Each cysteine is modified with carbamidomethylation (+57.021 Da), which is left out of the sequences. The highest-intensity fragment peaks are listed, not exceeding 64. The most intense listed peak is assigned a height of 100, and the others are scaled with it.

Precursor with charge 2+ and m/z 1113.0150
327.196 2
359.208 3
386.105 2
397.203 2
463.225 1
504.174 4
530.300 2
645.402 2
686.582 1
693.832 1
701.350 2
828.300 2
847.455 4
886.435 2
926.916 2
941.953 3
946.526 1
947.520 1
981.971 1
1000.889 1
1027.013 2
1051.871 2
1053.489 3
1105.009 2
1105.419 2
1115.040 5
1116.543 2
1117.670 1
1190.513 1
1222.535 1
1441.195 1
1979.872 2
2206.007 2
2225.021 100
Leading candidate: EDVCQDCMKLVSDVQTAVK
Probability: 0.90
Runners-up: none found
PTMs: only the fixed ones
Precursor error: -0.9 ppm
Explained intensity: 71%
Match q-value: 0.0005
Organism: Mus musculus
Observed mass: 2224.015 Da
Cleavage: one end was not made by the enzyme
Residues whose order the peaks leave open: E1-C4, Q5-K9, S12-D13, V14-A17, V18-K19
Matched peaks: 504.174 (b4+) | 530.300 (y10++) | 645.402 (y6+) | 847.455 (y8+) | 946.526 (y9+) | 981.971 (y17-H2O++) | 1979.872 (b17+) | 2225.021 (p+)

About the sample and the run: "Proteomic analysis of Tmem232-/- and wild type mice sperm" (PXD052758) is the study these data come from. The sample material stems from Mus musculus. The study asks how loss of the transmembrane protein TMEM232 causes immotile, malformed sperm and male infertility in mice. Sperm from caudal epididymides of three Tmem232 knockout and three wild-type adult mice were compared by TMT-labelled quantitative proteomics. Sample conditions: material: sperm from caudal epididymis; time: 8 weeks old; multiplexed genotypes: Tmem232 knockout and wild type. The sample was digested using trypsin. The instrument in this experiment was timsTOF Pro. Note that fragments of known charge are reported as if singly charged.